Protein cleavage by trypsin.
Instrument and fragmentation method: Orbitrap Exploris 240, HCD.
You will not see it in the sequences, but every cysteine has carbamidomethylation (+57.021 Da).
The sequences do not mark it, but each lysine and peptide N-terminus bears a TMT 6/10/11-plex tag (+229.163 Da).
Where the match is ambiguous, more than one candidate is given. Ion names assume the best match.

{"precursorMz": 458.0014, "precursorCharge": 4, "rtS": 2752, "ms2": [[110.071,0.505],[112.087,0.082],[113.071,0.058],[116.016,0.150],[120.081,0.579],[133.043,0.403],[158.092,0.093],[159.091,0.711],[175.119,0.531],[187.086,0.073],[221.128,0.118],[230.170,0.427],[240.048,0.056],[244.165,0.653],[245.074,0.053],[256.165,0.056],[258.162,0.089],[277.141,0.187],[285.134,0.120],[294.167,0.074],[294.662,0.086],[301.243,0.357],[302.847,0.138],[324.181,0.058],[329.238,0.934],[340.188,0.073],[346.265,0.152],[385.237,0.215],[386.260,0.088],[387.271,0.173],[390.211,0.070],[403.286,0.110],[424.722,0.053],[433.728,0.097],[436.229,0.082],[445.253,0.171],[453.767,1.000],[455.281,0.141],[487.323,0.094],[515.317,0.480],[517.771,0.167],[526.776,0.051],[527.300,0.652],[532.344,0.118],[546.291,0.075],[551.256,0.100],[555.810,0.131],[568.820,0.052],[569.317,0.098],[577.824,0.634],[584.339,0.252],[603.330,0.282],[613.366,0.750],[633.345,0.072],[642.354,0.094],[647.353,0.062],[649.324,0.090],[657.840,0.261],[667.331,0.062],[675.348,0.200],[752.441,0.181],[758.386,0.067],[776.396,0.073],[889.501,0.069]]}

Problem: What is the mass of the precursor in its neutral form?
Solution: 1827.976 Da, calculated as (m/z − 1.00728) × 4.

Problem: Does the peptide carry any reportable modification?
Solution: Modifications to report: none.

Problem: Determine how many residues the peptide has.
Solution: 12 amino acid residues.

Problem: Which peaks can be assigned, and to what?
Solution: 175.12 is y1; 387.27 is y3; 613.37 is y5; 385.24 is y6(2+); 453.77 is y7(2+); 302.85 is y7(3+); 527.30 is y8(2+); 577.82 is y9(2+); 657.84 is y10(2+); 329.24 is b1; 515.32 is b2; 675.35 is b3; 776.40 is b4; 158.09 is y1-NH3; 752.44 is y6-NH3; 889.50 is y7-NH3; 445.25 is y7-NH3(2+); 568.82 is y9-H2O(2+); 569.32 is y9-NH3(2+); 649.32 is y10-NH3(2+); 758.39 is b4-H2O; 301.24 is a1; 487.32 is a2; 647.35 is a3; 285.13 is int. FH; 294.17 is int. HR; 340.19 is int. PEL; 110.07 is imm H; 112.09 is imm R-NH3; 120.08 is imm F; 133.04 is imm C(cam); 159.09 is imm W; 230.17 is whole tag

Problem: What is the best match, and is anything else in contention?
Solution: VWCTFHRPELVR
Reliability: near certain

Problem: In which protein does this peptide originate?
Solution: Estradiol 17 beta-dehydrogenase 5 (Akr1c6, P70694), residues 85 to 96.

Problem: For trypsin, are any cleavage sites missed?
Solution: No site was missed.

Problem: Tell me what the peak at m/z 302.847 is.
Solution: m/z 302.847 is assigned as y7(3+), that is, the last 7 residues (HRPELVR), charge 3+.

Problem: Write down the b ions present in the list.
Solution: b1, b2, b3 and b4.